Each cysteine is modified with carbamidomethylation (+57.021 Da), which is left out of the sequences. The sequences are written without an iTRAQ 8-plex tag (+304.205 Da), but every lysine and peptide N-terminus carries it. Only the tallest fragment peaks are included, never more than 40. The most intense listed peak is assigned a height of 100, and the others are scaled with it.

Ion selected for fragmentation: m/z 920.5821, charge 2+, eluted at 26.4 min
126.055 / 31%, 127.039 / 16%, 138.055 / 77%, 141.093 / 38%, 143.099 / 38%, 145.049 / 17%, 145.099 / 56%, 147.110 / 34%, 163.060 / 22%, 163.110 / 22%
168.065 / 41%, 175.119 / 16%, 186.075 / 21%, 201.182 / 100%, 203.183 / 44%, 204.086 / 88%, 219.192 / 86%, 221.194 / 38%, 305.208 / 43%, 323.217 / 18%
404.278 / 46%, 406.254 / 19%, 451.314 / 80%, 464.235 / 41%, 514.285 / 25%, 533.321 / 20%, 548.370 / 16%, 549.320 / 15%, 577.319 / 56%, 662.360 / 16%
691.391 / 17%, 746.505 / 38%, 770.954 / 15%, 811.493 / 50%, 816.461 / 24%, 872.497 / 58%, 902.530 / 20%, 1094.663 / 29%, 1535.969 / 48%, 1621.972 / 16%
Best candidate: VEEKPVVK (0.99)
Mods: only the fixed ones | Formula: C63[13C]21H146N19[15N]3O22 | Calculated monoisotopic mass: 1839.1598 Da | Share of listed intensity explained: 18% | Cleavages seen: 5 of 7 | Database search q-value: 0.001 | Organism: Penaeus vannamei | Precursor neutral mass: 1839.150 Da
Peak labels:
- 305.208: intact tag
- 404.278: b1
- 451.314: y1
- 533.321: b2
- 662.360: b3
- 746.505: y4
- 1094.663: b4

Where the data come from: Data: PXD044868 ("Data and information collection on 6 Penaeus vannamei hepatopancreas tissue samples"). Organism of origin: Penaeus vannamei. Conditions of this sample: material: hepatopancreas; treatment: white spot syndrome virus infection; time: 12 h post infection. The protease here was trypsin. Acquired on Q Exactive HF.